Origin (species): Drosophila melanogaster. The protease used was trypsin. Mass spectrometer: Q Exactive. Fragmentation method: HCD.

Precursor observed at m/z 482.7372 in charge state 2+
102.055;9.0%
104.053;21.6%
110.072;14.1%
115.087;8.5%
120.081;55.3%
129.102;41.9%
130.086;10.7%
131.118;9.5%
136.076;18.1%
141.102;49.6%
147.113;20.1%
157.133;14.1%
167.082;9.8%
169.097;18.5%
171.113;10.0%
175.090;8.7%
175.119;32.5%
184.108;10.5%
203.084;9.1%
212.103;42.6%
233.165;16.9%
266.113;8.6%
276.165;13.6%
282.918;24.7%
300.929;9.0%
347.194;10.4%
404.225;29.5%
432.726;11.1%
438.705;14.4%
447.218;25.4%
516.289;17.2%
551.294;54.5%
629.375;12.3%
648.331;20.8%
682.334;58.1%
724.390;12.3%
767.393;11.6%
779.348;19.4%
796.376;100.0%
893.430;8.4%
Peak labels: {"104.053": "immonium M", "120.081": "immonium F", "141.102": "a2", "169.097": "b2", "175.119": "y1", "184.108": "int PN-CO", "212.103": "int PN", "266.113": "b3-NH3", "276.165": "y2", "404.225": "y3", "438.705": "y7-NH3(2+)", "447.218": "y7(2+)", "551.294": "y4", "682.334": "y5", "779.348": "y6-NH3", "796.376": "y6", "893.430": "y7"}
Peptide call: APNMFQTR
Confidence in the match: very strong
PTMs: none
Chemical formula: C41H65N13O12S
Calculated monoisotopic mass: 963.4596 Da
Precursor mass error: +0.2 ppm
Share of listed intensity explained: 63%
Bonds covered: 7 of 7
Protein's organism: Drosophila melanogaster
Neutral mass: 963.460 Da
Residues the ladder does not order: none